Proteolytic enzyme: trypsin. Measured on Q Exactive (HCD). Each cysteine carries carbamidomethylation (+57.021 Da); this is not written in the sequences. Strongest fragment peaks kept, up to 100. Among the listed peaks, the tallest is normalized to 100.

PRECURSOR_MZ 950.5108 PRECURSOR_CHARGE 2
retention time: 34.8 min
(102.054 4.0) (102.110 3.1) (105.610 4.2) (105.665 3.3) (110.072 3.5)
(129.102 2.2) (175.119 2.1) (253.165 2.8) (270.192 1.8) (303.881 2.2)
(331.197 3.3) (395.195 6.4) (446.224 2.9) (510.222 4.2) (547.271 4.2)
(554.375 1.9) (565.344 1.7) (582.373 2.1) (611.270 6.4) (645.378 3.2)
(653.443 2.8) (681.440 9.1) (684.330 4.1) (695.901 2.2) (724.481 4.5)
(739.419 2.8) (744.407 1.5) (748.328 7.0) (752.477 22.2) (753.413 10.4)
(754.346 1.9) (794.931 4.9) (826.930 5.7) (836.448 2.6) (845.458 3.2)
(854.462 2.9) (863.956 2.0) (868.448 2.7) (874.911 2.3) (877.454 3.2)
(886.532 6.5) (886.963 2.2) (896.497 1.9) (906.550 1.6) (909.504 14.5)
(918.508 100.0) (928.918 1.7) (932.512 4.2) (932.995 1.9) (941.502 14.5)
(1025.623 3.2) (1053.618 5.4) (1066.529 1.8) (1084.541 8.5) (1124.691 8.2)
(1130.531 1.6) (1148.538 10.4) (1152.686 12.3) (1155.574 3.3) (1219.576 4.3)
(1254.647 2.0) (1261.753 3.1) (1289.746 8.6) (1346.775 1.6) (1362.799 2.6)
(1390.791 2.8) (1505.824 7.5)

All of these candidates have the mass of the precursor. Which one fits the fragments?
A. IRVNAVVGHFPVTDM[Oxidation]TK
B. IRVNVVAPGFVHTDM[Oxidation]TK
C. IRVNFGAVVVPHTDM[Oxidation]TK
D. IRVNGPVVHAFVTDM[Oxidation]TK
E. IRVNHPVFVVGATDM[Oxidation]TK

Choice B, IRVNVVAPGFVHTDM[Oxidation]TK.

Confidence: very high
Explained peaks: imm(H) = 110.072 | y1-18 = 129.102 | b2-17 = 253.165 | b2 = 270.192 | y3-64 = 331.197 | y3 = 395.195 | y4-64 = 446.224 | y4 = 510.222 | y5-64 = 547.271 | a5 = 554.375 | b5-17 = 565.344 | b5 = 582.373 | y5 = 611.270 | b12^2 = 645.378 | a6 = 653.443 | b6 = 681.440 | y6-64 = 684.330 | b13^2 = 695.901 | a7 = 724.481 | b14-18^2 = 744.407 | y6 = 748.328 | b7 = 752.477 | b14^2 = 753.413 | b15^2 = 826.930 | b16-18^2 = 868.448 | b16^2 = 877.454 | b9 = 906.550 | parent-64^2 = 918.508 | parent-18^2 = 941.502 | a10 = 1025.623 | b10 = 1053.618 | y10-64 = 1084.541 | a11 = 1124.691 | y10-18 = 1130.531 | y10 = 1148.538 | b11 = 1152.686 | y11-64 = 1155.574 | y11 = 1219.576 | y12-64 = 1254.647 | a12 = 1261.753 | b12 = 1289.746 | a13 = 1362.799 | b13 = 1390.791 | b14 = 1505.824